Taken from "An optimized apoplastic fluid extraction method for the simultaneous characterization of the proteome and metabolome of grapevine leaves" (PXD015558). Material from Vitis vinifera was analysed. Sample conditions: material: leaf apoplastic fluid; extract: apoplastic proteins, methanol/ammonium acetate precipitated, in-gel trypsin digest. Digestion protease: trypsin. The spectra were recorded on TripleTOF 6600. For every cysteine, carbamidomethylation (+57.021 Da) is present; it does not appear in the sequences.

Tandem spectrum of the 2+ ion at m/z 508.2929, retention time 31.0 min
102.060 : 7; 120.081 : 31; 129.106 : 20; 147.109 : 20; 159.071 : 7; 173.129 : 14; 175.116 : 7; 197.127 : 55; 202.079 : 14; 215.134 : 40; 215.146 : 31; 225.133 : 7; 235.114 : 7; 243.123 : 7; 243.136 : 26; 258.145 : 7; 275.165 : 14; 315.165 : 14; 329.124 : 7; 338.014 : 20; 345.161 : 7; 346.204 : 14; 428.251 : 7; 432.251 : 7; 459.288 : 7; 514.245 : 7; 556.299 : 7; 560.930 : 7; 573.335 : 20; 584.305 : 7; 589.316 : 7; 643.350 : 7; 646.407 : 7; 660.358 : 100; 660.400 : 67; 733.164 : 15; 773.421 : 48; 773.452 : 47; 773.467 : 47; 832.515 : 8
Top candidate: ELLSNLAQK
Probability correct: 0.99
Elemental formula: C44H78N12O15; Mass error: +0.3 ppm; Bonds covered: 7 of 8; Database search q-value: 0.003; Neutral mass: 1014.571 Da
Assignments: 660.358 y6 | 773.452 y7 | 215.134 a2 | 243.136 b2 | 147.109 y1 | 573.335 y5 | 275.165 y2 | 315.165 internal LSN | 346.204 y3 | 258.145 y2-NH3 | 428.251 internal LLSN | 459.288 y4 | 556.299 y5-NH3 | 643.350 y6-NH3